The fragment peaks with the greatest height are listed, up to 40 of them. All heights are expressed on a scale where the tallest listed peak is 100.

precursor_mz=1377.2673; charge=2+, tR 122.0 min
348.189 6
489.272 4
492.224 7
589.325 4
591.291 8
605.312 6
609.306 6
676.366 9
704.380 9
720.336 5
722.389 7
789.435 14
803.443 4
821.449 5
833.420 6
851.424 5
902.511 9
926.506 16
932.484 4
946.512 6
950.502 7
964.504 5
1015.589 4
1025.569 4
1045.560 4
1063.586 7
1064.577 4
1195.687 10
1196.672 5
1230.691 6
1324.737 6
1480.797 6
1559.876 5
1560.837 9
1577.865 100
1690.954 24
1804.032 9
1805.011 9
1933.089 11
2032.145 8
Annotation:
mz,ion
348.19,y3
589.33,y5
676.37,y6
789.44,y7
926.51,y8
1025.57,y9
1195.69,y11
1324.74,y12
1480.80,y14
1577.87,y15
1690.95,y16
1804.03,y17
902.51,y17++
1933.09,y18
2032.15,y19
722.39,b7
821.45,b8
950.50,b9
1063.59,b10
1559.88,y15-H2O
1560.84,y15-NH3
704.38,b7-H2O
803.44,b8-H2O
932.48,b9-H2O
1045.56,b10-H2O
489.27,internal-FVEI
Likeliest peptide: LVSFGAFVEILPGVEGLVHISQISNK - 99%
Modifications: none; Chemical formula: C128H205N31O36; Cleavages seen: 14 of 25; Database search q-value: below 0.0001; Protein's organism: Bacillus atrophaeus; Order not shown by the fragments: L1-F7, G13-V14, G16-L17, Q22-I23, S24-K26

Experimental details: The origin of the sample is Bacillus atrophaeus ATCC 9372. Experimental condition: strain: ATCC 9372; material: spores; extract: SDS-PAGE single band, trypsin digest. Digestion was done with trypsin. Acquired on Q Exactive HF.